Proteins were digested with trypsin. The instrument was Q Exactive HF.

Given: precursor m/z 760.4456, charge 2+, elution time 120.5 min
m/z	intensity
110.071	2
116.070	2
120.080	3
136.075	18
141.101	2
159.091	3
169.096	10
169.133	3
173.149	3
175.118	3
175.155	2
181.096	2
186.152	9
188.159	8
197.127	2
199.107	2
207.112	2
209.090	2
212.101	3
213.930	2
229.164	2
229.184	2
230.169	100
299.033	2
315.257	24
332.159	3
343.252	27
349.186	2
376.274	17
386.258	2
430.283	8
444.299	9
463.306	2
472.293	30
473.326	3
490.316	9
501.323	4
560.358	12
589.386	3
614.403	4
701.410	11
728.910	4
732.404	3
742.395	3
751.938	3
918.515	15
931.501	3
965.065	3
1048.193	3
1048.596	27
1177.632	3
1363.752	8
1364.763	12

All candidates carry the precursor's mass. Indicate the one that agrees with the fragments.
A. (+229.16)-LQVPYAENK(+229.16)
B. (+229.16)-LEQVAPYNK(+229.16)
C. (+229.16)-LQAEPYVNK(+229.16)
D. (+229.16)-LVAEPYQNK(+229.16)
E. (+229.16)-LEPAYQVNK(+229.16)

Answer: E, (+229.16)-LEPAYQVNK(+229.16). Totals of matched b and y ions: 4 for A, 6 for B, 6 for C, 4 for D and 8 for E.

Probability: 95%
Fragment assignments: Y immonium 136.075; cleaved tag 230.169; a1 315.257; int. PAY 332.159; b1 343.252; y1 376.274; a2 444.299; b2 472.293; y2 490.316; y3 589.386; precursor-17^2 751.938; b6 931.501; y7 1048.596; y8 1177.632